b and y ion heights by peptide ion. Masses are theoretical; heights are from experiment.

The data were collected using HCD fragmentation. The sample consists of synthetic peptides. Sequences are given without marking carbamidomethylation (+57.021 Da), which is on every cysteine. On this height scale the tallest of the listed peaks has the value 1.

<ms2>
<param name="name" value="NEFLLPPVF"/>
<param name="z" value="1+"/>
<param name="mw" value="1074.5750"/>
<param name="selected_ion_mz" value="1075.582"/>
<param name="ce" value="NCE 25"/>
<m_z>244.09 362.21 391.16 459.26 504.25 572.34 617.33 714.38</m_z>
<ab>0.02 0.02 0.08 1.00 0.11 0.04 0.06 0.01</ab>
<assignment>"b2" "y3" "b3" "y4" "b4" "y5" "b5" "b6"</assignment>
</ms2>

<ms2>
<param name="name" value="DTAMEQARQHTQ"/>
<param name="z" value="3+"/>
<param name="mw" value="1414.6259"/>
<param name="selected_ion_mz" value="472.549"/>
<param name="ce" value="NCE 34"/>
<m_z>147.08 217.08 248.12 288.12 335.17 370.69 385.18 434.72 499.24 513.24 564.76 600.28 650.81 669.34 740.38 868.44 997.48</m_z>
<ab>0.72 0.55 0.62 0.05 0.02 0.03 0.11 0.17 0.58 0.12 0.94 1.00 0.03 0.11 0.19 0.14 0.17</ab>
<assignment>"y1" "b2" "y2" "b3" "y5 2+" "y6 2+" "y3" "y7 2+" "y8 2+" "y4" "y9 2+" "y10 2+" "y11 2+" "y5" "y6" "y7" "y8"</assignment>
</ms2>

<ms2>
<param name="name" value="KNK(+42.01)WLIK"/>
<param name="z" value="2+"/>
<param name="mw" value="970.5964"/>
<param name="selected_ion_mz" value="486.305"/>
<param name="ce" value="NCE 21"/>
<m_z>147.11 260.20 300.17 356.71 413.25 559.36 599.33 712.41 729.47 825.50 843.51</m_z>
<ab>0.56 0.27 0.03 0.05 0.05 0.06 0.12 0.43 0.18 0.75 1.00</ab>
<assignment>"y1" "y2" "b4 2+" "b5 2+" "b3" "y4" "b4" "b5" "y5" "b6" "y6"</assignment>
</ms2>

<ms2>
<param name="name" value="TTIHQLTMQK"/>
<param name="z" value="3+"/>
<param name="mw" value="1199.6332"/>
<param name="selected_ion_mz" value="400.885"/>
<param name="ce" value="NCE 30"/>
<m_z>147.11 203.10 275.17 406.21 443.23 453.25 499.78 507.26 550.30 581.30 620.34 694.39 748.40 885.46</m_z>
<ab>0.44 0.17 0.17 0.25 1.00 0.03 0.15 0.36 0.13 0.03 0.30 0.09 0.37 0.19</ab>
<assignment>"y1" "b2" "y2" "y3" "y7 2+" "b4" "y8 2+" "y4" "y9 2+" "b5" "y5" "b6" "y6" "y7"</assignment>
</ms2>

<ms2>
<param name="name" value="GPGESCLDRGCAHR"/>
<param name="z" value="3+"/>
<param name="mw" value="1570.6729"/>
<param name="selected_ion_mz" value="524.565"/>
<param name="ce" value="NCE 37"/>
<m_z>155.08 175.12 212.10 312.18 341.15 378.69 383.21 436.20 492.74 515.22 543.25 572.76 600.27 616.27 680.80 701.29 709.31</m_z>
<ab>0.15 0.17 0.06 0.02 0.02 0.15 0.01 0.02 0.04 0.01 0.01 0.08 0.05 0.43 0.15 0.07 1.00</ab>
<assignment>"b2" "y1" "b3" "y2" "b4" "y6 2+" "y3" "y7 2+" "y8 2+" "b10 2+" "y4" "y9 2+" "y5" "y10 2+" "y11 2+" "b7" "y12 2+"</assignment>
</ms2>

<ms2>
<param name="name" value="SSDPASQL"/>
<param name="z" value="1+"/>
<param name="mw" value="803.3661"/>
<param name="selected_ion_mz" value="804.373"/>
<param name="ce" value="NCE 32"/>
<m_z>260.16 290.10 347.19 387.15 418.23 458.19 515.28 545.22 673.28</m_z>
<ab>0.17 0.30 0.25 0.26 0.06 0.35 1.00 0.39 0.31</ab>
<assignment>"y2" "b3" "y3" "b4" "y4" "b5" "y5" "b6" "b7"</assignment>
</ms2>

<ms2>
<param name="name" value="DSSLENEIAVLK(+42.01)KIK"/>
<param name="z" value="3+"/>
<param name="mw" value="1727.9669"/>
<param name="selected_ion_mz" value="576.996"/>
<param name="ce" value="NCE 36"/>
<m_z>147.11 203.07 260.20 290.10 336.24 385.78 388.29 421.30 477.84 542.36 558.40 599.38 663.90 671.48 720.45 763.96 770.55 775.31 841.59 954.67 1083.71 1197.76 1326.80</m_z>
<ab>0.13 0.24 0.10 0.05 0.03 0.04 0.24 0.06 0.07 0.05 0.34 0.14 0.24 0.50 0.10 0.08 0.43 0.04 1.00 0.35 0.12 0.11 0.05</ab>
<assignment>"y1" "b2" "y2" "b3" "y5 2+" "y6 2+" "y3" "y7 2+" "y8 2+" "y9 2+" "y4" "y10 2+" "y11 2+" "y5" "y12 2+" "y13 2+" "y6" "b7" "y7" "y8" "y9" "y10" "y11"</assignment>
</ms2>

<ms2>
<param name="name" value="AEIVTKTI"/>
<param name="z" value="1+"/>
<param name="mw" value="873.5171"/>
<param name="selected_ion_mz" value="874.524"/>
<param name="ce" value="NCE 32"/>
<m_z>201.09 233.15 314.17 361.24 413.24 462.29 514.29 743.43</m_z>
<ab>0.52 0.06 1.00 0.25 0.28 0.22 0.23 0.30</ab>
<assignment>"b2" "y2" "b3" "y3" "b4" "y4" "b5" "b7"</assignment>
</ms2>

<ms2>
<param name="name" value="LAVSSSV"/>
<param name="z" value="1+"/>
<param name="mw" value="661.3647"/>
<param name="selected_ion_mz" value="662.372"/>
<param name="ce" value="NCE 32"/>
<m_z>118.09 185.13 205.12 284.20 292.15 371.23 379.18 458.26 478.25 545.29 549.29</m_z>
<ab>0.03 1.00 0.57 0.44 0.20 0.29 0.22 0.06 0.17 0.05 0.04</ab>
<assignment>"y1" "b2" "y2" "b3" "y3" "b4" "y4" "b5" "y5" "b6" "y6"</assignment>
</ms2>

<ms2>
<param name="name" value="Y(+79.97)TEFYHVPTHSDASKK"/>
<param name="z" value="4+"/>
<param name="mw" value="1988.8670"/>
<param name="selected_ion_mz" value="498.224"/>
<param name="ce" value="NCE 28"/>
<m_z>147.11 345.08 386.70 402.88 433.28 457.23 485.75 506.26 535.29 548.30 549.27 582.95 603.81 635.34 685.35 758.88 772.39 970.50</m_z>
<ab>0.75 0.40 0.26 0.30 0.26 0.12 0.90 0.70 0.39 0.09 1.00 0.95 0.44 0.56 0.34 0.42 0.10 0.80</ab>
<assignment>"y1" "b2" "y7 2+" "y11 3+" "y4" "y12 3+" "y9 2+" "y13 3+" "y10 2+" "y5" "y14 3+" "y15 3+" "y11 2+" "y6" "y12 2+" "y13 2+" "y7" "y9"</assignment>
</ms2>

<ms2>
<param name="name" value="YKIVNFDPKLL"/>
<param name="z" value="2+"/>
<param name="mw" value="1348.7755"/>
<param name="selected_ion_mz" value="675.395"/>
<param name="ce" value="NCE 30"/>
<m_z>245.19 292.17 373.28 405.25 470.33 504.32 553.31 585.36 593.86 609.85 618.36 732.43 765.43 846.47 880.46 945.54 1058.62 1105.60</m_z>
<ab>0.20 0.52 0.05 0.31 1.00 0.16 0.06 0.05 0.03 0.22 0.05 0.06 0.09 0.16 0.75 0.25 0.29 0.12</ab>
<assignment>"y2" "b2" "y3" "b3" "y4" "b4" "b9 2+" "y5" "y10 2+" "b10 2+" "b5" "y6" "b6" "y7" "b7" "y8" "y9" "b9"</assignment>
</ms2>